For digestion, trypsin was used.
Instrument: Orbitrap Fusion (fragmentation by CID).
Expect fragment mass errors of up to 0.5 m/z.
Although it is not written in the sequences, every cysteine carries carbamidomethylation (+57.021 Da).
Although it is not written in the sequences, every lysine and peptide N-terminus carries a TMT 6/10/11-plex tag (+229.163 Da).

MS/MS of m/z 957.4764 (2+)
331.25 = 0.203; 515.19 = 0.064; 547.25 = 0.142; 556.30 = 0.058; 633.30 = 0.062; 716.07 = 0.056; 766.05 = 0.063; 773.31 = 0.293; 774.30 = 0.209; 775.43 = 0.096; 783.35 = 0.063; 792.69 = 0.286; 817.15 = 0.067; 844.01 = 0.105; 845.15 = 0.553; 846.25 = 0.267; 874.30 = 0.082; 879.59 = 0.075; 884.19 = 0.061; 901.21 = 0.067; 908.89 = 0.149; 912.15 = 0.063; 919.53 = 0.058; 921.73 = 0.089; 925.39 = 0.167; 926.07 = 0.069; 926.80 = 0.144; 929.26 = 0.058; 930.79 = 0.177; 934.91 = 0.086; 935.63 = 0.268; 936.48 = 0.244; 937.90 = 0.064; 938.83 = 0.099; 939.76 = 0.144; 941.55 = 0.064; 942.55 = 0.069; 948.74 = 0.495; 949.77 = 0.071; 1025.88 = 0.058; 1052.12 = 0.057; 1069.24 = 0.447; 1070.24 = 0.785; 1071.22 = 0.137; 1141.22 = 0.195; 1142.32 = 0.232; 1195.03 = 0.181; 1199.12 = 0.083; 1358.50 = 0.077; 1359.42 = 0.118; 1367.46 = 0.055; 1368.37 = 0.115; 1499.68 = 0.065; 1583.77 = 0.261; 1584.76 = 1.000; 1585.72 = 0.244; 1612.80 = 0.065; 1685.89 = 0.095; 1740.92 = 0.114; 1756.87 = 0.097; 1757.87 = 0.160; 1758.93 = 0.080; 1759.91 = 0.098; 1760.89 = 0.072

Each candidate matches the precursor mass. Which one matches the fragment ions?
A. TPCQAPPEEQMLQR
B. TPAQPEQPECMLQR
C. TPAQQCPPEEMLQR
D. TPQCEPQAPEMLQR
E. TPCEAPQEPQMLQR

D, i.e. TPQCEPQAPEMLQR.

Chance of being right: 0.99
Peak annotations:
331.25 b1
547.25 y4
556.30 b3
716.07 b4
773.31 y6
783.35 y13-H2O 2+
792.69 y13 2+
817.15 a5
845.15 b5
846.25 b5 iso1
925.39 b6-NH3
942.55 b6
948.74 precursor-H2O 2+
1069.24 y9
1070.24 b7
1071.22 b7 iso1
1141.22 b8
1358.50 y11
1367.46 b10
1583.77 y13